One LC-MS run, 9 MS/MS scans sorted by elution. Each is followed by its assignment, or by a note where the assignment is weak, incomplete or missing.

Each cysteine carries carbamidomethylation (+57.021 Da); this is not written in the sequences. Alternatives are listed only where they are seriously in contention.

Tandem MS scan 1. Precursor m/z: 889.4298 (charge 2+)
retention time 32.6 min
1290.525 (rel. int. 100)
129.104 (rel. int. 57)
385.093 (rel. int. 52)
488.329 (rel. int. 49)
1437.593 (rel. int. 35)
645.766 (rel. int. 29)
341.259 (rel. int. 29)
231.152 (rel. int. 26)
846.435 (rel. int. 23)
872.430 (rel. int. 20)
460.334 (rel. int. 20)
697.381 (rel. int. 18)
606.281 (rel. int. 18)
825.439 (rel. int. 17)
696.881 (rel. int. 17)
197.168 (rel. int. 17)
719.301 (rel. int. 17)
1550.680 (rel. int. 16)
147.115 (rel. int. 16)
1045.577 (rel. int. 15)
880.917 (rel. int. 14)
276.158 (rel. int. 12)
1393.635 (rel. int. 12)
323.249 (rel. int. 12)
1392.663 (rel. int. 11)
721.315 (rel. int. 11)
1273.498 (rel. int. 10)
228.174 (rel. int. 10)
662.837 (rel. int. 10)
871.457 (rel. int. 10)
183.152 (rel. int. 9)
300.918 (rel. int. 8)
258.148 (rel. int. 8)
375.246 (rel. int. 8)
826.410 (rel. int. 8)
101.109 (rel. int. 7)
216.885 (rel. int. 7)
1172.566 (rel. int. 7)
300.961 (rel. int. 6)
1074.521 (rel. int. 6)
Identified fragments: 147.115 -> y(1) +K; 276.158 -> y(2) +E; 606.281 -> y(5) +SNE; 721.315 -> y(6) +D; 1290.525 -> y(11); 645.766 -> y(11)^2; 1437.593 -> y(12) +F; 719.301 -> y(12)^2; 1550.680 -> y(13) +I; 228.174 -> b(2) +KV; 341.259 -> b(3) +I; 488.329 -> b(4) +F; 1172.566 -> b(10); 129.104 -> y(1)-H2O; 258.148 -> y(2)-H2O; 1273.498 -> y(11)-NH3; 323.249 -> b(3)-H2O; 101.109 -> a(1); 460.334 -> a(4); 880.917 -> prec-NH3^2
Matches:
- KVIFPNNEDDSNEEK (confidence 90%)

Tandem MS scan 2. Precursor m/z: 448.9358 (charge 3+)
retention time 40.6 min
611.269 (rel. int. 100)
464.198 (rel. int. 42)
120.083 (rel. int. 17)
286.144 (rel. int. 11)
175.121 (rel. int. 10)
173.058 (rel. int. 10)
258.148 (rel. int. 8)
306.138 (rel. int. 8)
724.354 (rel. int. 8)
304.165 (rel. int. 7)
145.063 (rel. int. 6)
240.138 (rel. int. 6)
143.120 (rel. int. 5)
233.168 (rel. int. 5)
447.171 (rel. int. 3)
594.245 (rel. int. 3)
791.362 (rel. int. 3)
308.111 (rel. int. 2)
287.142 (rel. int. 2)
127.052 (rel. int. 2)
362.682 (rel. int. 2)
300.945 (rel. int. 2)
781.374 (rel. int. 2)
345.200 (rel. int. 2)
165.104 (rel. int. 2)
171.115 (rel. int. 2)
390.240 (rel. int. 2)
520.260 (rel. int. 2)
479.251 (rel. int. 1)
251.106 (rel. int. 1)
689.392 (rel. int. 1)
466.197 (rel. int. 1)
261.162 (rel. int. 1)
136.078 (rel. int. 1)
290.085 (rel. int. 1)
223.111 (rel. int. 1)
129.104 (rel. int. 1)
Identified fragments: 479.251 -> y(5); 689.392 -> y(7) +PI; 345.200 -> y(7)^2; 129.104 -> y(1)-H2O
Matches:
- KISVEVPIGSTSK (confidence 60%)
- something unlisted (confidence 40%)

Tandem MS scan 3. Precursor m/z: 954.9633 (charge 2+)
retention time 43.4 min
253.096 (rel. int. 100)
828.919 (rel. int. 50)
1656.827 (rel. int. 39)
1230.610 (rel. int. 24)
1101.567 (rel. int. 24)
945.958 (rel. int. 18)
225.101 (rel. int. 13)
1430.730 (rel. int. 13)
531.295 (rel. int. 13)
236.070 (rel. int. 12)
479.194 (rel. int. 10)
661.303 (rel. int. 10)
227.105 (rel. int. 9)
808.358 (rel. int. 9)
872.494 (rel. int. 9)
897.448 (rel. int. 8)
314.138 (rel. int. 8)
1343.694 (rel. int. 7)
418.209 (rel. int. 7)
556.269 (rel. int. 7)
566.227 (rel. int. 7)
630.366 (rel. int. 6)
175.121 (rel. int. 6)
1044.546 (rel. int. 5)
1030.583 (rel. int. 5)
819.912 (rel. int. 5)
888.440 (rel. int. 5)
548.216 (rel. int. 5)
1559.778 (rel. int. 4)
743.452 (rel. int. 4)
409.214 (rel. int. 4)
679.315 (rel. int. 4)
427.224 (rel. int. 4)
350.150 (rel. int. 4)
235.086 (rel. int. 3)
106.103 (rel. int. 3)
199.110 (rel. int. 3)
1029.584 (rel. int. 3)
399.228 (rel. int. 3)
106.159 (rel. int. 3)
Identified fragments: 175.121 -> y(1) +R; 418.209 -> y(3) +NE; 531.295 -> y(4) +L; 630.366 -> y(5) +V; 743.452 -> y(6) +L; 872.494 -> y(7) +E; 1044.546 -> y(9) +GD; 1101.567 -> y(10) +G; 1230.610 -> y(11) +E; 1343.694 -> y(12) +I; 1430.730 -> y(13) +S; 1559.778 -> y(14) +E; 1656.827 -> y(15) +P; 828.919 -> y(15)^2; 897.448 -> y(16)^2 +H; 253.096 -> b(2) +DH; 350.150 -> b(3) +P; 479.194 -> b(4) +E; 566.227 -> b(5) +S; 679.315 -> b(6) +I; 808.358 -> b(7) +E; 819.912 -> y(15)-H2O^2; 888.440 -> y(16)-H2O^2; 235.086 -> b(2)-H2O; 548.216 -> b(5)-H2O; 661.303 -> b(6)-H2O; 225.101 -> a(2); 945.958 -> prec-H2O^2; 199.110 -> internal PE-CO; 227.105 -> internal PE; 314.138 -> internal PES; 427.224 -> internal PESI; 556.269 -> internal PESIE
Matches:
- DHPESIEGGDELVLNER (confidence 99%)

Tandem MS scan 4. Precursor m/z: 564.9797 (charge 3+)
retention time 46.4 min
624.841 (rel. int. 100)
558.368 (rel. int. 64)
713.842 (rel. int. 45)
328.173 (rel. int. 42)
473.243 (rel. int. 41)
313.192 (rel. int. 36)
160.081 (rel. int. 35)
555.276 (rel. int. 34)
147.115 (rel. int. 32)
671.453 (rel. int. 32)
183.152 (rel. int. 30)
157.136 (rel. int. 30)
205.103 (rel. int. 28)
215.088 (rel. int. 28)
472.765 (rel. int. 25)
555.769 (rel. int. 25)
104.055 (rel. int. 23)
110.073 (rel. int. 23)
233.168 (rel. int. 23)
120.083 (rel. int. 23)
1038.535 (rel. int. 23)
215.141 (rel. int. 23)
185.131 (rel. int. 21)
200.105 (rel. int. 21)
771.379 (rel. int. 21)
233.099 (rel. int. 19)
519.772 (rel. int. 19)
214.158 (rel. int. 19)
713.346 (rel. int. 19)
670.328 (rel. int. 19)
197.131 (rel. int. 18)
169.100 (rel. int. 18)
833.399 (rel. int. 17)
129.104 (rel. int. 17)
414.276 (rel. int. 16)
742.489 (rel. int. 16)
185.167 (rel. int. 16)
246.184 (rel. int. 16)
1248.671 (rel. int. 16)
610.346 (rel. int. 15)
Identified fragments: 147.115 -> y(1) +K; 414.276 -> y(4) +PGI; 1038.535 -> y(10); 519.772 -> y(10)^2; 1248.671 -> y(12) +PI; 624.841 -> y(12)^2; 233.099 -> b(2) +MT; 129.104 -> y(1)-H2O; 215.088 -> b(2)-H2O; 328.173 -> b(3)-H2O; 205.103 -> a(2); 104.055 -> immonium M; 110.073 -> immonium H
Matches:
- MTLVPIGTEHEAPGIK (confidence 90%)

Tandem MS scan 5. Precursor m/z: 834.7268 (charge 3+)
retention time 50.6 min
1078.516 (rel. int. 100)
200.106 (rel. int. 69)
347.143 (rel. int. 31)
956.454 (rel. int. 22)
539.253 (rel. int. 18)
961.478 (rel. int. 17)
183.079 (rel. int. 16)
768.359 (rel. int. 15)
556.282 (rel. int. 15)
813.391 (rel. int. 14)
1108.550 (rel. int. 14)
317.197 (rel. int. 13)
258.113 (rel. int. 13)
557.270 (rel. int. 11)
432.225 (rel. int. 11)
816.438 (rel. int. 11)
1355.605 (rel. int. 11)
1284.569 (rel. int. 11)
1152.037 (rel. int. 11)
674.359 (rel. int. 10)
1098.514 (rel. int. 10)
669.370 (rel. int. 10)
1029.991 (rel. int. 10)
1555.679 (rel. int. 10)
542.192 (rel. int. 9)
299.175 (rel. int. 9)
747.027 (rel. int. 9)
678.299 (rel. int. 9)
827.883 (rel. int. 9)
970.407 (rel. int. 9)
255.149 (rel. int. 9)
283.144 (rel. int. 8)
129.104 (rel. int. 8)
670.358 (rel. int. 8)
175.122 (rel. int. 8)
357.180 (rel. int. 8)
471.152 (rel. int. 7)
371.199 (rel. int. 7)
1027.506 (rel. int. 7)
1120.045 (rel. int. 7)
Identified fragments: 175.122 -> y(1) +R; 317.197 -> y(3) +AA; 432.225 -> y(4) +D; 678.299 -> y(6) +MD; 970.407 -> y(8) +EY; 1284.569 -> y(11) +GEK; 1355.605 -> y(12) +A; 1555.679 -> y(14) +AE; 827.883 -> y(15)^2 +V; 956.454 -> y(18)^2 +GSI; 1029.991 -> y(19)^2 +F; 1078.516 -> y(20)^2 +P; 1152.037 -> y(21)^2 +M[+15.9949]; 768.359 -> y(21)^3; 200.106 -> b(2) +AQ; 347.143 -> b(3) +M[+15.9949]; 183.079 -> b(2)-NH3; 283.144 -> b(3)-CH4SO; 813.391 -> prec-CH4SO^3; 258.113 -> internal EAG; 371.199 -> internal VAEA
Matches:
- AQM[+15.9949]PFGSIVAEAGEKEYMDDAAR (confidence 99%)

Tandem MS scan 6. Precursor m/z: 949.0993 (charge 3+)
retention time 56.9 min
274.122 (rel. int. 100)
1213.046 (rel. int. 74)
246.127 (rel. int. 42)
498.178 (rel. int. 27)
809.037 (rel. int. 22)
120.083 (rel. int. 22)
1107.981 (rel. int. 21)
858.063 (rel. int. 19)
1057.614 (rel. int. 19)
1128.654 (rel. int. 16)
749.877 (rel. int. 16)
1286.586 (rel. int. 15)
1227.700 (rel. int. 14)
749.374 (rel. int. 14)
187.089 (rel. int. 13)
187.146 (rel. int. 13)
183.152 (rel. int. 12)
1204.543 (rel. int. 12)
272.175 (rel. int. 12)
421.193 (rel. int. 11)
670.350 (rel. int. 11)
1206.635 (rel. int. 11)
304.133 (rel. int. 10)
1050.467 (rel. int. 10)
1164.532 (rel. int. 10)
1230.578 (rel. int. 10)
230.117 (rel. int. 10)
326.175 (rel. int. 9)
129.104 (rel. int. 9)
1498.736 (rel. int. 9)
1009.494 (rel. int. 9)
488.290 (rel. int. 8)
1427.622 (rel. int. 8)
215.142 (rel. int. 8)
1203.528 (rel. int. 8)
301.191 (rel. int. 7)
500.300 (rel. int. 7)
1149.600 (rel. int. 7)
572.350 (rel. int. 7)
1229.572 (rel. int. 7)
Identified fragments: 272.175 -> y(2) +PR; 1203.528 -> y(10); 1427.622 -> y(12) +SH; 1050.467 -> y(18)^2; 1107.981 -> y(19)^2 +D; 1164.532 -> y(20)^2 +I; 1213.046 -> y(21)^2 +P; 809.037 -> y(21)^3; 1286.586 -> y(22)^2 +F; 858.063 -> y(22)^3; 274.122 -> b(2) +SW; 421.193 -> b(3) +F; 1204.543 -> y(21)-NH3^2; 246.127 -> a(2); 326.175 -> internal PID; 120.083 -> immonium F
Matches:
- SWFPIDSIDEEVSHSNEEEDEVPR (confidence 90%)

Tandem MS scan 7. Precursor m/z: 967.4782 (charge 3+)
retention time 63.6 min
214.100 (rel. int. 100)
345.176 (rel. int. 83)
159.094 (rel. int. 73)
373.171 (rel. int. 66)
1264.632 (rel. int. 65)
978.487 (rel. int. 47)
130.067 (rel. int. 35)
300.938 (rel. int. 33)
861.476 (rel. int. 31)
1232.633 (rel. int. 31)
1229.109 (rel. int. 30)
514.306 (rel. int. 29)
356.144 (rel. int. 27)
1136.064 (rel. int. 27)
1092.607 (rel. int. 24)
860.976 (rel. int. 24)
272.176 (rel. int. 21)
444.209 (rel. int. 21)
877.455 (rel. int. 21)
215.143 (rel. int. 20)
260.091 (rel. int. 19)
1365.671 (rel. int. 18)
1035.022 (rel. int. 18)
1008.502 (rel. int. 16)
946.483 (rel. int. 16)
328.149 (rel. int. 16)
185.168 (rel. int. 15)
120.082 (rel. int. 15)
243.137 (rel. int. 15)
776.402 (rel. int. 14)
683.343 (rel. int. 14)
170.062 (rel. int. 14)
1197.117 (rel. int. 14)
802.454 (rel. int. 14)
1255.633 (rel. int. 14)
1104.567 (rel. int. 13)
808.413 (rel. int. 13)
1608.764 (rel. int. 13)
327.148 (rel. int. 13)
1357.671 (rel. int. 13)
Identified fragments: 272.176 -> y(2) +PR; 514.306 -> y(4) +EL; 776.402 -> y(6) +FD; 877.455 -> y(7) +T; 1008.502 -> y(8) +M; 1365.671 -> y(11) +PIM[+15.9949]; 683.343 -> y(11)^2; 1608.764 -> y(13) +NE; 978.487 -> y(16)^2 +PHL; 1035.022 -> y(17)^2 +L; 1136.064 -> y(19)^2 +SD; 1229.109 -> y(21)^2 +SV; 1264.632 -> y(22)^2 +A; 1357.671 -> y(23)^2 +W; 373.171 -> b(2) +WW; 444.209 -> b(3) +A; 946.483 -> y(16)-CH4SO^2; 1197.117 -> y(21)-CH4SO^2; 1232.633 -> y(22)-CH4SO^2; 1255.633 -> y(22)-H2O^2; 345.176 -> a(2); 215.143 -> internal EL-CO; 243.137 -> internal EL; 120.082 -> immonium F; 159.094 -> immonium W
Matches:
- WWASVSDLPHLNEPIM[+15.9949]MTFDELPR (confidence 95%)

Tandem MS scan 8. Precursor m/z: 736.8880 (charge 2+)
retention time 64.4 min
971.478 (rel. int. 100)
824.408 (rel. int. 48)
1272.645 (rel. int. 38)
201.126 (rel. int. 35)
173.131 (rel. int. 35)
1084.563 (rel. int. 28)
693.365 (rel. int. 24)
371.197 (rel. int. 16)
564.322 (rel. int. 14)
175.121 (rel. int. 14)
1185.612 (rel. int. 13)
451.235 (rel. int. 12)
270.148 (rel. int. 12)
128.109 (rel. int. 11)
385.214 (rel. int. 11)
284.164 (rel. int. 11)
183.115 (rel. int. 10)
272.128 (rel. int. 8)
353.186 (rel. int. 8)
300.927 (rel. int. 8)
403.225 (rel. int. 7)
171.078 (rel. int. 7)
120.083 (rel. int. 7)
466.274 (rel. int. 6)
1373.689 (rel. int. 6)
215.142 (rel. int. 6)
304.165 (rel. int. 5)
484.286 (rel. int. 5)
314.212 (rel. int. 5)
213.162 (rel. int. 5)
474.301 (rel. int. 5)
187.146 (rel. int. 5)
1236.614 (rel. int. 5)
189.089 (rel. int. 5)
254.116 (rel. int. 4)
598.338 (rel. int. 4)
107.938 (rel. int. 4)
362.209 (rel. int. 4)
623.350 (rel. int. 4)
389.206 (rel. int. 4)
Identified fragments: 175.121 -> y(1) +R; 304.165 -> y(2) +E; 451.235 -> y(3) +F; 564.322 -> y(4) +L; 693.365 -> y(5) +E; 824.408 -> y(6) +M; 971.478 -> y(7) +F; 1084.563 -> y(8) +L; 1185.612 -> y(9) +T; 1272.645 -> y(10) +S; 1373.689 -> y(11) +T; 201.126 -> b(2) +VT; 389.206 -> b(4) +ST; 183.115 -> b(2)-H2O; 270.148 -> b(3)-H2O; 371.197 -> b(4)-H2O; 484.286 -> b(5)-H2O; 173.131 -> a(2); 171.078 -> internal TS-H2O; 187.146 -> internal TL-CO; 189.089 -> internal TS; 215.142 -> internal TL; 403.225 -> internal TSTL; 120.083 -> immonium F
Matches:
- VTSTLFMELFER (confidence 99%)

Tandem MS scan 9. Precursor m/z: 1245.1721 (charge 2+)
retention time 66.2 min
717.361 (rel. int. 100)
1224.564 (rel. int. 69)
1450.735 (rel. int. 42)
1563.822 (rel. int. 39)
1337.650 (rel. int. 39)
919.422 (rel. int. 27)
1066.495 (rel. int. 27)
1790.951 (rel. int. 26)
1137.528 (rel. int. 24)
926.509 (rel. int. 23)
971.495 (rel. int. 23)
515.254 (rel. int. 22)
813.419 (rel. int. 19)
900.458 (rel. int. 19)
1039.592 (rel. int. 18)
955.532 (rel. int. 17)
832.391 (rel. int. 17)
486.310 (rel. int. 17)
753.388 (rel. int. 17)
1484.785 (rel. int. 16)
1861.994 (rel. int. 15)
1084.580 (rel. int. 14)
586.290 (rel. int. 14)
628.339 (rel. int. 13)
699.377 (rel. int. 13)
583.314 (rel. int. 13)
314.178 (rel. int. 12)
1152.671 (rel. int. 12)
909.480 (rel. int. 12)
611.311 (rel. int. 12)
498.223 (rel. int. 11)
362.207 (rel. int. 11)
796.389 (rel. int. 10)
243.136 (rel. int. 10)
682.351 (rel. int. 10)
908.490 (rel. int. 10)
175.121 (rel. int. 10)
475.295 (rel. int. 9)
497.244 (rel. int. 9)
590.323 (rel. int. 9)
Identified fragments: 175.121 -> y(1) +R; 717.361 -> y(6); 832.391 -> y(7) +D; 919.422 -> y(8) +S; 1066.495 -> y(9) +F; 1137.528 -> y(10) +A; 1224.564 -> y(11) +S; 1337.650 -> y(12) +L; 1450.735 -> y(13) +L; 1563.822 -> y(14) +I; 1790.951 -> y(17) +GGI; 1861.994 -> y(18) +A; 515.254 -> b(5); 628.339 -> b(6) +L; 699.377 -> b(7) +A; 813.419 -> b(9) +GG; 926.509 -> b(10) +I; 1039.592 -> b(11) +I; 1152.671 -> b(12) +L; 497.244 -> b(5)-H2O; 498.223 -> b(5)-NH3; 611.311 -> b(6)-NH3; 682.351 -> b(7)-NH3; 796.389 -> b(9)-NH3; 908.490 -> b(10)-H2O; 909.480 -> b(10)-NH3
Matches:
- IASENLAGGIILLSAFSDPTNTER (confidence 90%)
Probably co-isolated: IEAAFEENTGETLLAFYDLGSAK/2 at m/z 1245.12, with 243.136 -> b(2); 314.178 -> b(3); 362.207 -> y(4); 475.295 -> y(5); 590.323 -> y(6); 753.388 -> y(7); 900.458 -> y(8); 971.495 -> y(9); 1084.580 -> y(10); 1484.785 -> y(14)

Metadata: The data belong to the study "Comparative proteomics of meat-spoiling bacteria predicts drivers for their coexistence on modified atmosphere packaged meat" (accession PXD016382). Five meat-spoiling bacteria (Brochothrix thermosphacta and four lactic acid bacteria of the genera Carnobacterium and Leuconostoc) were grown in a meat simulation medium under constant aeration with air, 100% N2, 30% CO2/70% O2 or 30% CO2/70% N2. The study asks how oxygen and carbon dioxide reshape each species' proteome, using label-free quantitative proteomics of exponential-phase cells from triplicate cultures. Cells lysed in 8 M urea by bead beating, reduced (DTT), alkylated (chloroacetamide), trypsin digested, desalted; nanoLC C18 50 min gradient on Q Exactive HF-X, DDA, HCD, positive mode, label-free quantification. Sample details: material: bacterial cells; medium: meat simulation medium; time: exponential growth phase. The peptides result from digestion with trypsin. Peptides were fragmented with HCD and the spectra were recorded on Q Exactive HF-X.